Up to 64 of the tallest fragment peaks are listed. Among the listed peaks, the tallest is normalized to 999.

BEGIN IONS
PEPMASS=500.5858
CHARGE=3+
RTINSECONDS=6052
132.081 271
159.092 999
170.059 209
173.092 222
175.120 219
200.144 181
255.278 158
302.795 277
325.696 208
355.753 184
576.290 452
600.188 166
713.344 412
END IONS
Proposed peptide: ATWLDSLHC[+57.0215]LQR 0.90
Chemical formula: C65H102N20O19S; Calculated monoisotopic mass: 1498.7351 Da; Share of listed intensity explained: 58%; Bonds covered: 4 of 11; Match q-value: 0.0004; Source protein: NADPH:quinone reductase (qor, B4EYI5); Order taken from the database: A1-T2, W3-L7, C9-Q11
Peaks accounted for:
mz,ion
159.092,Imm-W
576.290,y4+
713.344,y5+
173.092,b2+
175.120,y1+

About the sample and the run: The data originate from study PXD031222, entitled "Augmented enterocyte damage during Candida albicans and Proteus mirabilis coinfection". Species in the dataset: Candida albicans and Proteus mirabilis HI4320. Sample details: strain: HI4320; medium: KBM cell culture medium; treatment: none (unconditioned medium); time: 5 h. Proteins were digested with trypsin. Acquisition was done on Q Exactive HF.